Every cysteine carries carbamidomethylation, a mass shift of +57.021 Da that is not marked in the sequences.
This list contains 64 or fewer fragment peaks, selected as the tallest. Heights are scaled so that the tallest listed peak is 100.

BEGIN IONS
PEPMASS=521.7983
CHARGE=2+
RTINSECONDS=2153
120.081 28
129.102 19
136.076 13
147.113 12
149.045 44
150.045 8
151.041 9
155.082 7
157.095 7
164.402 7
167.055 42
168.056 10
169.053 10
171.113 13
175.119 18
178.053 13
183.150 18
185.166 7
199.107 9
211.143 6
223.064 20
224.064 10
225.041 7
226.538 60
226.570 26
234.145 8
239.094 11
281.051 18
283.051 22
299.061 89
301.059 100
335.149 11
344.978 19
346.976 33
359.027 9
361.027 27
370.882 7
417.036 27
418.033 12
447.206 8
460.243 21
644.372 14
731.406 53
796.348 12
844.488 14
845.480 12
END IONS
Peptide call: TPISALSPTR
Assignment confidence: confident
Other possibilities: none
Theoretical neutral mass: 1041.5819 Da
Precursor error: +0.2 ppm
Backbone bonds with an ion: 4 of 9
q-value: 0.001
Measured neutral mass: 1041.582 Da
Fragment assignments: a2 = 171.113, y1 = 175.119, b2 = 199.107, y6 = 644.372, y7 = 731.406, y8 = 844.488

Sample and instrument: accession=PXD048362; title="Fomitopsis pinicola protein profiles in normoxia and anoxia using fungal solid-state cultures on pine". Organism: Fomitopsis pinicola. The protein sample was treated with trypsin for digestion. These spectra were measured on Orbitrap Exploris 480.